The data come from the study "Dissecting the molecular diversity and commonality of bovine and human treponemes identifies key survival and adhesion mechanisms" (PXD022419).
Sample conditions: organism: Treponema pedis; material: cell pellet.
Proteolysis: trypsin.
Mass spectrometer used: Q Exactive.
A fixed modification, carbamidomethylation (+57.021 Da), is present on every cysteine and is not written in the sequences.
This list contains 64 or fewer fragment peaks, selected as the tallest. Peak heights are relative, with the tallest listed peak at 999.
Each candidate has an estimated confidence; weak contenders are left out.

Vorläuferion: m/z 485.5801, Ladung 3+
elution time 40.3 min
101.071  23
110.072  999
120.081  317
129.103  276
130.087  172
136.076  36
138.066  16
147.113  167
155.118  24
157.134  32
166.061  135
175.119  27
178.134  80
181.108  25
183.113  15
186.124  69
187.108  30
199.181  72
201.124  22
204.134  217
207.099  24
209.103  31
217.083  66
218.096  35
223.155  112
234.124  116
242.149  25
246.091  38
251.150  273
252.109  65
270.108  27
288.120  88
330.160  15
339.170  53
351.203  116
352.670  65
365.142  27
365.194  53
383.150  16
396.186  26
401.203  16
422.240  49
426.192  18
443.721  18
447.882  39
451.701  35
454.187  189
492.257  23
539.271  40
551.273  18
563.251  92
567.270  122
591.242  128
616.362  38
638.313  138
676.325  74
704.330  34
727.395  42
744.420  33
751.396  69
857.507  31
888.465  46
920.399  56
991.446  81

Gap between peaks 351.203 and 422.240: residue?
The observed gap, 71.037, agrees with the residue mass of alanine (A), 71.037.

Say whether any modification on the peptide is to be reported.
None.

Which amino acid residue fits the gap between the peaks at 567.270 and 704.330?
The spacing comes out at 137.060. That corresponds to histidine (H), residue mass 137.059.

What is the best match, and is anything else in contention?
LHNMAHLSEAFGK - 0.99

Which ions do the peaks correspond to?
147.113 → y1
204.134 → y2
351.203 → y3
422.240 → y4
638.313 → y6
751.396 → y7
888.465 → y8
447.882 → y12³⁺
251.150 → b2
365.194 → b3
567.270 → b5
704.330 → b6
352.670 → b6²⁺
129.103 → y1-H2O
130.087 → y1-NH3
186.124 → y2-H2O
187.108 → y2-NH3
443.721 → b8-H2O²⁺
223.155 → a2
181.108 → int AH-CO
183.113 → int LS-H2O
201.124 → int LS
209.103 → int AH
217.083 → int SE
218.096 → int NM-CO
246.091 → int NM
252.109 → int HN
270.108 → int SEA-H2O
288.120 → int SEA
383.150 → int HNM
401.203 → int LSEA
454.187 → int HNMA
110.072 → imm. H
120.081 → imm. F